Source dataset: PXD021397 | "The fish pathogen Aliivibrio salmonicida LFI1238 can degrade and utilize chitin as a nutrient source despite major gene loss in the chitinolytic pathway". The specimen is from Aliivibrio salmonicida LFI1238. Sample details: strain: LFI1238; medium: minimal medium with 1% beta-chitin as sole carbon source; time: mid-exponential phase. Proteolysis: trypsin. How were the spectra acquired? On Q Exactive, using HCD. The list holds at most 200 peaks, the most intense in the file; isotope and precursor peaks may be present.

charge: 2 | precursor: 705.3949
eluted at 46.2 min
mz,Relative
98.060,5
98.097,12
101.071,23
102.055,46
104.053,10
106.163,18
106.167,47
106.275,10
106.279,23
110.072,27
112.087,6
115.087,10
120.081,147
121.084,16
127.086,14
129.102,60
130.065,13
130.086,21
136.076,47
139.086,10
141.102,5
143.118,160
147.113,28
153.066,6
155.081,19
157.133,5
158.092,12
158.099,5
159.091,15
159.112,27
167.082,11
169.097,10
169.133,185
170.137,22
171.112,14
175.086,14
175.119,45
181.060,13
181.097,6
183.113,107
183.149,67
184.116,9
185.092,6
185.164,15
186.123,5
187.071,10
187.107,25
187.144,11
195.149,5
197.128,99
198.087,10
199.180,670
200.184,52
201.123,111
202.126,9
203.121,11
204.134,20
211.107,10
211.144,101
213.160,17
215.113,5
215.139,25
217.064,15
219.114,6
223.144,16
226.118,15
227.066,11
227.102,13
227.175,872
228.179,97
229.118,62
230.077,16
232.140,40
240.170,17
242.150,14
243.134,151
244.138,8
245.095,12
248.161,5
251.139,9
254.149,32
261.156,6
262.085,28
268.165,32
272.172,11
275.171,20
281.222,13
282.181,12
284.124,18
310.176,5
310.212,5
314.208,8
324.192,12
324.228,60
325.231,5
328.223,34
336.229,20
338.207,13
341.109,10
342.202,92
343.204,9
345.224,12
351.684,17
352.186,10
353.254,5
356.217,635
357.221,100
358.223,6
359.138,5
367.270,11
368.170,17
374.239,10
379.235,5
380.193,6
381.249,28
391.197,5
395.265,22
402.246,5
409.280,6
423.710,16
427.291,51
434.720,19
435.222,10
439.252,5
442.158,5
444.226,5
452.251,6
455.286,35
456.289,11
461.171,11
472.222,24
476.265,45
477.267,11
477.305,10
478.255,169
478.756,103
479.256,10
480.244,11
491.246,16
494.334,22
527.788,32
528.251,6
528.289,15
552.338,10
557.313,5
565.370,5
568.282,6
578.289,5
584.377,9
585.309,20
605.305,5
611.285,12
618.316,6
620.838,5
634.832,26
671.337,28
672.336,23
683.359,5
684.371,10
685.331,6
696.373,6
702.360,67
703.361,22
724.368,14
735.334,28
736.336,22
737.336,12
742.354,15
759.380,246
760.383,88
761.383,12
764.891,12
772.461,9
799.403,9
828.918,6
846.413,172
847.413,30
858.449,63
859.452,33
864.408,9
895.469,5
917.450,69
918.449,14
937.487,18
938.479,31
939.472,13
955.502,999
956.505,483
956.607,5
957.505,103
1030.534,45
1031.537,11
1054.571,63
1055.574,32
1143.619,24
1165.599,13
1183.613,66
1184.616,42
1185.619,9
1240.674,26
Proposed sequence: ILEVPVGPEMLGR
Chance of being right: 0.99
Modified residues: none | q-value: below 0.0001 | Observed mass: 1408.775 Da
Ions assigned:
| m/z | ion |
|---|---|
| 102.055 | immonium E |
| 104.053 | immonium M |
| 112.087 | immonium R-NH3 |
| 127.086 | GP-CO internal |
| 143.118 | LG-CO internal |
| 155.081 | GP internal |
| 158.092 | y1-NH3 |
| 169.133 | VP-CO internal |
| 170.137 | VP-CO internal isotope |
| 171.112 | LG internal |
| 175.119 | y1 |
| 197.128 | VP internal |
| 199.180 | a2 |
| 200.184 | a2 isotope |
| 201.123 | EV-CO internal |
| 202.126 | EV-CO internal isotope |
| 211.107 | EV-H2O internal |
| 215.113 | y2-NH3 |
| 215.139 | LE-CO internal |
| 227.102 | PE internal |
| 227.175 | b2 |
| 228.179 | b2 isotope |
| 229.118 | EV internal |
| 232.140 | y2 |
| 243.134 | LE internal |
| 244.138 | LE internal isotope |
| 254.149 | PVG internal |
| 284.124 | GPE internal |
| 324.192 | LEV-H2O internal |
| 328.223 | a3 |
| 338.207 | b3-H2O |
| 342.202 | LEV internal |
| 343.204 | LEV internal isotope |
| 345.224 | y3 |
| 351.684 | y6++ |
| 352.186 | y6++ isotope |
| 356.217 | b3 |
| 357.221 | b3 isotope |
| 358.223 | b3 2nd isotope |
| 380.193 | y7++ |
| 427.291 | a4 |
| 439.252 | LEVP internal |
| 455.286 | b4 |
| 456.289 | b4 isotope |
| 476.265 | y4 |
| 477.267 | y4 isotope |
| 478.255 | y9++ |
| 478.756 | y9++ isotope |
| 479.256 | y9++ 2nd isotope |
| 480.244 | PVGPE internal |
| 527.788 | y10++ |
| 528.251 | PEMLG internal |
| 528.289 | y10++ isotope |
| 552.338 | b5 |
| 605.305 | y5 |
| 611.285 | PVGPEM internal |
| 685.331 | y6-NH3 |
| 702.360 | y6 |
| 703.361 | y6 isotope |
| 742.354 | y7-NH3 |
| 759.380 | y7 |
| 760.383 | y7 isotope |
| 761.383 | y7 2nd isotope |
| 858.449 | y8 |
| 859.452 | y8 isotope |
| 937.487 | y9-H2O |
| 938.479 | y9-NH3 |
| 955.502 | y9 |
| 956.505 | y9 isotope |
| 957.505 | y9 2nd isotope |
| 1054.571 | y10 |
| 1055.574 | y10 isotope |
| 1165.599 | y11-H2O |
| 1183.613 | y11 |
| 1184.616 | y11 isotope |
| 1185.619 | y11 2nd isotope |
Probable co-eluting peptide: M[Oxidation]NPLLVSVEDNFPM[Oxidation]TDAGK, charge 3, m/z 704.00; its peaks: y1 147.113, y2 204.134, b2 262.085, y3 275.171, b3 359.138, b4 472.222, y5 491.246, b5 585.309, b6 684.371, y7 735.334